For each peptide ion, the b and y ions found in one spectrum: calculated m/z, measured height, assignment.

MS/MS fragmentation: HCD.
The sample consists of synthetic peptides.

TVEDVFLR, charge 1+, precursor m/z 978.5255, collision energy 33
175.119	37	y1+
201.123	11	b2+
288.203	6	y2+
330.166	3	b3+
435.271	8	y3+
445.193	33	b4+
534.340	100	y4+
544.261	14	b5+
649.367	29	y5+
691.330	5	b6+

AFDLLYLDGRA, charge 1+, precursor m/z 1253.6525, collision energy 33
303.178	100	y3+
334.140	11	b3+
418.204	19	y4+
447.224	9	b4+
531.289	5	y5+
560.308	8	b5+
694.352	2	y6+
723.371	6	b6+
807.436	4	y7+
920.520	43	y8+
1164.605	6	b10+
1182.615	22	y10+

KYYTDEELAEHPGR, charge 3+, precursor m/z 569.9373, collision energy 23
175.119	3	y1+
232.140	2	y2+
233.630	23	y4++
292.166	18	b2+
298.151	9	y5++
329.193	77	y3+
333.670	20	y6++
390.212	26	y7++
400.677	1	b6++
454.733	7	y8++
455.229	10	b3+
465.198	6	b7++
466.252	44	y4+
519.254	15	y9++
521.740	6	b8++
556.277	3	b4+
557.259	6	b9++
576.768	13	y10++
595.295	39	y5+
621.780	3	b10++
627.291	32	y11++
666.332	38	y6+
671.304	7	b5+
690.309	25	b11++
708.823	84	y12++
767.346	1	b13++
779.416	9	y7+
790.355	100	y13++
800.346	7	b6+
908.458	3	y8+
929.389	26	b7+
1037.501	2	y9+
1042.473	11	b8+
1113.510	7	b9+
1152.528	2	y10+
1242.552	11	b10+
1253.576	4	y11+